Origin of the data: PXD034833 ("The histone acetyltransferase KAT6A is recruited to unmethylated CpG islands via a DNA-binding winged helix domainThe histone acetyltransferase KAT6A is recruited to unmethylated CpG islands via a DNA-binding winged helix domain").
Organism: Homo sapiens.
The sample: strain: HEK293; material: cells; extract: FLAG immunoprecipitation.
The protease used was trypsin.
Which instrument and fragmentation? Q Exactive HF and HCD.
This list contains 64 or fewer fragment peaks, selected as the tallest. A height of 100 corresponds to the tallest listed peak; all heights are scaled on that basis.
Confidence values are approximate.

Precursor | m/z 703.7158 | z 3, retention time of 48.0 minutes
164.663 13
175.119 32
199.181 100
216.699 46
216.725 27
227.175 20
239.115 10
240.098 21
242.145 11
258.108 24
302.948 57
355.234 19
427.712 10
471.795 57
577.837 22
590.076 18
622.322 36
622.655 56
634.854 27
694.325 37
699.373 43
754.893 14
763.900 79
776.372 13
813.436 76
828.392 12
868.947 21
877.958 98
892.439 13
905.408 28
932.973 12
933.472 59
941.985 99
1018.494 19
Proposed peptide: IIQEVEENPDLRKGEIAR
Match confidence: 99%
PTMs: none
Monoisotopic mass: 2108.1226 Da
Precursor error: +1.4 ppm
Cleavages seen: 9 of 17
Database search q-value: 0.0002
Protein: Major centromere autoantigen B (CENPB, P07199)
Protein positions: 16-33
Organism: Homo sapiens
Measured neutral mass: 2108.126 Da
Residues the ladder does not order: P9-D10, L11-A17
Assigned peaks: y1 = 175.119; y8²⁺ = 471.795; y10²⁺ = 577.837; y11²⁺ = 634.854; y12²⁺ = 699.373; y13²⁺ = 763.900; y14²⁺ = 813.436; y15²⁺ = 877.958; y16²⁺ = 941.985; b2 = 227.175; b3 = 355.234; y13-H2O²⁺ = 754.893; y15-H2O²⁺ = 868.947; y16-H2O²⁺ = 932.973; y16-NH3²⁺ = 933.472; a2 = 199.181; internal QE-H2O = 240.098; internal QE = 258.108